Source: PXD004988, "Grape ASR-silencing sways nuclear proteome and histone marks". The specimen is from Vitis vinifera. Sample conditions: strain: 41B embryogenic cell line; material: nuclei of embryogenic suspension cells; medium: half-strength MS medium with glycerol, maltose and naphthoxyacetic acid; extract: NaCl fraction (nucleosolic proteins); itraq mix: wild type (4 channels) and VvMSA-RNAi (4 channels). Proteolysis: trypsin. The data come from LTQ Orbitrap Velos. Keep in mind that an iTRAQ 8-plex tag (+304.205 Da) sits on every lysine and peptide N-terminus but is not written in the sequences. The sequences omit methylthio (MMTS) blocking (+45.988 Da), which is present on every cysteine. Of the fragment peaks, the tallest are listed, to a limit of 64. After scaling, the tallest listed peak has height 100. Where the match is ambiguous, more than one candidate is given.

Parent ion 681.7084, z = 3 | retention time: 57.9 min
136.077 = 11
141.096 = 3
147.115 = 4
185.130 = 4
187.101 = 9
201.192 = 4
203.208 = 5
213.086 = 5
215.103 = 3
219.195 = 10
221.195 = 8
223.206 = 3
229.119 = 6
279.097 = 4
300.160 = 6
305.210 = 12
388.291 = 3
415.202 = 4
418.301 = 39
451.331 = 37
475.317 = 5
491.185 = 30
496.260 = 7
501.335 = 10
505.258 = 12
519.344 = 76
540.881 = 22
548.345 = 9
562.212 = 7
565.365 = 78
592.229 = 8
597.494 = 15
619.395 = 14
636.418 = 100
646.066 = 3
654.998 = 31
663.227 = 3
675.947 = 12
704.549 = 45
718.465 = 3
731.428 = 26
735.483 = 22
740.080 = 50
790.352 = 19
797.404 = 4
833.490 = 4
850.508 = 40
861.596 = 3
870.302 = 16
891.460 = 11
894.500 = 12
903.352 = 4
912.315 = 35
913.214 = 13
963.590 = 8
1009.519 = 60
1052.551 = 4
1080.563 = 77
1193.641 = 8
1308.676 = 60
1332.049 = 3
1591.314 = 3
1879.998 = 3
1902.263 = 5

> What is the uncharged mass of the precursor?
A neutral mass of 2042.103 Da follows from (m/z − 1.00728) × 3.

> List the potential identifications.
LTPDYDALDVANK - very high, 99%

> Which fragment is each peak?
451.331: y1
565.365: y2
636.418: y3
735.483: y4
850.508: y5
963.590: y6
418.301: b1
519.344: b2
731.428: b4
894.500: b5
1009.519: b6
1080.563: b7
1193.641: b8
1308.676: b9
548.345: y2-NH3
619.395: y3-NH3
718.465: y4-NH3
833.490: y5-NH3
501.335: b2-H2O
185.130: internal AL
213.086: internal PD
215.103: internal DV
229.119: internal LD
279.097: internal DY
300.160: internal DAL
491.185: internal PDYD
562.212: internal PDYDA
136.077: Y immonium

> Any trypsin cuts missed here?
Missed sites: 0.

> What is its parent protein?
60S ribosomal protein L23a (RPL23A_8, A0A438JXL6), residues 317 to 329; number of other genes with the same peptide: 9.